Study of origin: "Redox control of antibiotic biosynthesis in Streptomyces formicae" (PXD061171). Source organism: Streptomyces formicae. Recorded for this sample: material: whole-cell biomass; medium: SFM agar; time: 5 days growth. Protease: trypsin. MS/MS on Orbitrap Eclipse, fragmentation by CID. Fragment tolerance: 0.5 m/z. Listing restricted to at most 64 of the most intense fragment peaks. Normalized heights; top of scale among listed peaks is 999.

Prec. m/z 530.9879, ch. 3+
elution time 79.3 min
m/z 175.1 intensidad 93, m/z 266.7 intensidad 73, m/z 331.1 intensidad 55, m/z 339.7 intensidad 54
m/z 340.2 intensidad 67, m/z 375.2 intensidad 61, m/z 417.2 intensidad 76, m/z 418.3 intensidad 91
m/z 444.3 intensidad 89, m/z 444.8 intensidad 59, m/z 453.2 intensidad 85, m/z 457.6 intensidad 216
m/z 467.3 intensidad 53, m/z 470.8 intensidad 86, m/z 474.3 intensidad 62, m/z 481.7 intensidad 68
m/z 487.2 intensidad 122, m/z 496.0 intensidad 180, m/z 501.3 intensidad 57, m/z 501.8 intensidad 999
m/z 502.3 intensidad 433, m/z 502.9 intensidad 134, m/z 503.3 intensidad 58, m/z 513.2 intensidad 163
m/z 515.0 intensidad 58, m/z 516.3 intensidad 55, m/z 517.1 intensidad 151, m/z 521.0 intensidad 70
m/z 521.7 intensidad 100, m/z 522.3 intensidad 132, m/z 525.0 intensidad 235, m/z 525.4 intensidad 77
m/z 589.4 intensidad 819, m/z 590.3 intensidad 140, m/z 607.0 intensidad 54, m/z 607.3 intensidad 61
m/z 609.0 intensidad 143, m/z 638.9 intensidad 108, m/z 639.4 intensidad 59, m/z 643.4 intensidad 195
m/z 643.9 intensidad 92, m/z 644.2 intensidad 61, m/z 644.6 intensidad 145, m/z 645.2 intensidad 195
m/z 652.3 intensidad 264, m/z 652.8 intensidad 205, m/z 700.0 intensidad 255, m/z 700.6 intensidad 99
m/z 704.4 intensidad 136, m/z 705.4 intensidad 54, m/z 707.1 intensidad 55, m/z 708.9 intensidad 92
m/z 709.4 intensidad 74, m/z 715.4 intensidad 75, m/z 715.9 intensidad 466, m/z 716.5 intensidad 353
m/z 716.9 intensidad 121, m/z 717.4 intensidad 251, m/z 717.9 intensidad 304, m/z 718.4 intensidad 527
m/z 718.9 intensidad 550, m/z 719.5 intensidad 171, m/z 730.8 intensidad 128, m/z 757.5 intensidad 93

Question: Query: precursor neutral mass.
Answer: M = (m/z − 1.00728) × 3 = 1589.942 Da.

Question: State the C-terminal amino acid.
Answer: Residue: arginine (R).

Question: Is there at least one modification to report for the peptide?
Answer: Yes, namely a TMTpro tag on the N-terminus.

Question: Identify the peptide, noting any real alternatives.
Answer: (tmtpro)-ARELLDTLSIR [99%]

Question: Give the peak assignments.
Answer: 175.1 -> y1, 266.7 -> b2++, 375.2 -> y3, 444.3 -> b5++, 501.8 -> b6++, 589.4 -> y5, 590.3 -> y5 13C, 643.4 -> b3-H2O or b9-H2O++, 652.3 -> b9++, 704.4 -> y6, 705.4 -> y6 13C, 708.9 -> b10++, 757.5 -> b4-NH3

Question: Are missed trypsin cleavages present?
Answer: 1, after R2.

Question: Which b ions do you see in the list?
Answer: b2, b5, b6, b9 and b10.